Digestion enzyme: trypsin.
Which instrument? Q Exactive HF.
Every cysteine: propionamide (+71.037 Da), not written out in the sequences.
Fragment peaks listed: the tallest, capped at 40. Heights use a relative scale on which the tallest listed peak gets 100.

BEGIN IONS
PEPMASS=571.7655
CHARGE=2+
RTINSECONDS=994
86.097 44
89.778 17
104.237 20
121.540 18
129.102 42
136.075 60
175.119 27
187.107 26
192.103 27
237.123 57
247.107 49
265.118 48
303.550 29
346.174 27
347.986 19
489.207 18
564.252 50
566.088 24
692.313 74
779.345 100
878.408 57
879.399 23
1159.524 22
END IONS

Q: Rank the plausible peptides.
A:
#1 YTVSQCSQR (99%)

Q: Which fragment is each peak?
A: 136.075: immonium Y | 175.119: y1 | 187.107: internal VS | 237.123: a2 | 247.107: b2-H2O | 265.118: b2 | 346.174: b3-H2O | 564.252: y4 | 692.313: y5 | 779.345: y6 | 878.408: y7

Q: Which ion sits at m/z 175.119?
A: m/z 175.119 is identified as y1, representing the last residue (R), charge 1+.